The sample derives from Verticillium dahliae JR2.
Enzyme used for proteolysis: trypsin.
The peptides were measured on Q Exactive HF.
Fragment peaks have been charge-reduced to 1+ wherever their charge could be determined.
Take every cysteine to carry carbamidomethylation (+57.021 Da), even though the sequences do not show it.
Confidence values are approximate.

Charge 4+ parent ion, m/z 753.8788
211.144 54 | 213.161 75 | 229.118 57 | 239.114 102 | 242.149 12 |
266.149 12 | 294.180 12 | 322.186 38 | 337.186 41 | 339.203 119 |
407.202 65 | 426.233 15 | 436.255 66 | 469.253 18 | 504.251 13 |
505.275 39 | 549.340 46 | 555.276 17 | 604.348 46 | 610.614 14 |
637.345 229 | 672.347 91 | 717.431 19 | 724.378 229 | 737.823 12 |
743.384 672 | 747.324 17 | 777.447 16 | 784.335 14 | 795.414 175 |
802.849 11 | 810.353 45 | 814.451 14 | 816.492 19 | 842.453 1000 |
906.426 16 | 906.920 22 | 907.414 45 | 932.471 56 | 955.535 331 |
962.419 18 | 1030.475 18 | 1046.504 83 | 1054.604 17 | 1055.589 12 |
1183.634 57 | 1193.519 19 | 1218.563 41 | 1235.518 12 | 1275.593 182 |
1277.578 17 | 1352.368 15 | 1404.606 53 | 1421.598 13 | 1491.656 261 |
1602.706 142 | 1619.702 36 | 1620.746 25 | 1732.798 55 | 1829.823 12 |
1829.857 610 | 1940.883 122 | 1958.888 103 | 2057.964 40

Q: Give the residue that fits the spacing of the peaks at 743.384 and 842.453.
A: Gap of 99.069 observed, consistent with residue mass 99.068 for valine (V).

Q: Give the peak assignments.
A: y2 +FR = 322.186; y3 +F = 469.253; y5 +PA = 637.345; y6 +S = 724.378; y7 +A = 795.414; y8 +H = 932.471; y9 +N = 1046.504; y11 +GD = 1218.563; y12 +G = 1275.593; y13 +E = 1404.606; y14 +S = 1491.656; y15 +Q = 1619.702; y15(2+) = 810.353; y16 +I = 1732.798; y17 +P = 1829.857; y17(3+) = 610.614; y18 +E = 1958.888; y19 +V = 2057.964; b2 +TH = 239.114; b4 +PA = 407.202; b5 +P = 504.251; b7 +PA = 672.347; b8 +A = 743.384; b9 +V = 842.453; b10 +I = 955.535; b11 +V = 1054.604; b12 +E = 1183.634; y14-NH3(2+) = 737.823; y15-NH3 = 1602.706; y17-H2O(2+) = 906.426; y17-NH3(2+) = 906.920; y18-H2O = 1940.883; a9 = 814.451; internal PI = 211.144; internal VI = 213.161; internal VE = 229.118; internal IQ = 242.149; internal PAP = 266.149; internal APPA = 337.186; internal PIQ = 339.203; internal PIQS = 426.233; internal PPAAV = 436.255; internal PAPPAA = 505.275; internal PPAAVI = 549.340; internal PIQSE = 555.276; y17-NH3(2+)+i = 907.414

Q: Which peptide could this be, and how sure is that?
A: THPAPPAAVIVEPIQSEGGDNHASPAFFR (0.99)